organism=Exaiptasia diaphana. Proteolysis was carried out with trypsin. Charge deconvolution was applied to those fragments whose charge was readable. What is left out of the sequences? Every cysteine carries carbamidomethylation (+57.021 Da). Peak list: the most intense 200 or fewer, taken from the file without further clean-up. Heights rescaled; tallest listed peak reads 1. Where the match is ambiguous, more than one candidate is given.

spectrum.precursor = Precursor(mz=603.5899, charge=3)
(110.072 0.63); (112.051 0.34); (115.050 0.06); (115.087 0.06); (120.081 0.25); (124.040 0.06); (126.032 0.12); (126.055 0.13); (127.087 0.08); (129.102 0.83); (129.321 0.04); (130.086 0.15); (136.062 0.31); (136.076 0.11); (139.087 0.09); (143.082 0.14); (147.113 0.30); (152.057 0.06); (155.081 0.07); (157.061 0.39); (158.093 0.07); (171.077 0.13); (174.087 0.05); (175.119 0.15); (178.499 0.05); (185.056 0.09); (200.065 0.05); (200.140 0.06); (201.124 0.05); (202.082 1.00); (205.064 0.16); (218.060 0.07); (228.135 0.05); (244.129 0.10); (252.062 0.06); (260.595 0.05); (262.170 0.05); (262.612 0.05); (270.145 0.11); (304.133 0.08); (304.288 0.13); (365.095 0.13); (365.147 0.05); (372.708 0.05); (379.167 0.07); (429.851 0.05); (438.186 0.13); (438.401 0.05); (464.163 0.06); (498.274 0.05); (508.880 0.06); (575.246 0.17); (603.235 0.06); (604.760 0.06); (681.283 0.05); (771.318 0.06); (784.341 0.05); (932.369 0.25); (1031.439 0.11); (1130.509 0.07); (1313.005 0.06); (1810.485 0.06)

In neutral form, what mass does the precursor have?
1807.748 Da, calculated as (m/z − 1.00728) × 3.

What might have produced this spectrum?
- SNICGM[+15.9949]VVNQDHCMK	99%

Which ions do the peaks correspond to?
202.082  b2
129.102  y1-H2O
110.072  immonium H
147.113  y1
932.369  y7
575.246  y4
130.086  y1-NH3
365.095  internal-CGM[+15.9949]
438.186  y3
1031.439  y8
185.056  b2-NH3
304.133  internal-GM[+15.9949]V
1130.509  y9
464.163  internal-CGM[+15.9949]V
174.087  a2

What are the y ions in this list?
y1, y3, y4, y7, y8 and y9.

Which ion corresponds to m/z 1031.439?
That's y8 at m/z 1031.439, in other words the last 8 residues (VNQDHCMK), charge 1+.

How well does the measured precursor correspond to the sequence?
With a calculated m/z of 603.5897, the error comes to +0.3 ppm.

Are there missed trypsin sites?
No, none.